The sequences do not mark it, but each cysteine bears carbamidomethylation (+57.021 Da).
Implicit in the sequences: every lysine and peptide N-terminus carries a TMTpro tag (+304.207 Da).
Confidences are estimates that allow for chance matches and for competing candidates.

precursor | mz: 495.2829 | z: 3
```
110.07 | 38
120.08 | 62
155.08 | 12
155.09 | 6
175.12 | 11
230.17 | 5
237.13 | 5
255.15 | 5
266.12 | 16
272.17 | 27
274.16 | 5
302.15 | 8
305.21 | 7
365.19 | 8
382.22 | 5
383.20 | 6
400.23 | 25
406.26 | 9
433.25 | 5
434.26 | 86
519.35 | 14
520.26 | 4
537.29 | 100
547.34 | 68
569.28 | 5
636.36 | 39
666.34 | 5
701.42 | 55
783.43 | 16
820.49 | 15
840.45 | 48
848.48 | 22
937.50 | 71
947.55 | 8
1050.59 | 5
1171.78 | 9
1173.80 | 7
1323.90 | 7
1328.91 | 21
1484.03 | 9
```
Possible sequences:
  EIPGFVHQPR [confident, 99%]
Error: +0.1 ppm | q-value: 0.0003 | From protein: Proliferation-inducing protein 13 (C13h1orf21, A6ICT2) | Position in protein: 78-87 | Protein's organism: Rattus norvegicus | Precursor neutral mass: 1482.827 Da | Residues the ladder does not order: none
Assignments: imm(H) (110.07); imm(F) (120.08); internal PG (155.08); y1 (175.12); internal VH (237.13); y2-NH3 (255.15); internal HQ (266.12); y2 (272.17); internal PGF (302.15); intact tag (305.21); internal VHQ (365.19); y3-H2O (382.22); y3-NH3 (383.20); y3 (400.23); a1 (406.26); b1 (434.26); a2 (519.35); y4-NH3 (520.26); y4 (537.29); b2 (547.34); y5 (636.36); internal PGFVHQ (666.34); b4 (701.42); y6 (783.43); a5 (820.49); y7 (840.45); b5 (848.48); y8 (937.50); b6 (947.55); y9 (1050.59)

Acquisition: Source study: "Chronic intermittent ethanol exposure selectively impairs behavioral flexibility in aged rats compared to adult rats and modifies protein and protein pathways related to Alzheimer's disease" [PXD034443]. Sample from Rattus norvegicus. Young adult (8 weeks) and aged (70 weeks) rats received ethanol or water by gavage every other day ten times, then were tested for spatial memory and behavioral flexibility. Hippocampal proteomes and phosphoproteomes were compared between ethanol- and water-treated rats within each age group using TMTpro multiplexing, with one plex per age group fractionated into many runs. Conditions of this sample: material: hippocampus; time: young adult (8 weeks old at start); tmt mix: ethanol gavage and water gavage rats; fraction: 4. For digestion, trypsin was used. Instrument used: Q Exactive HF.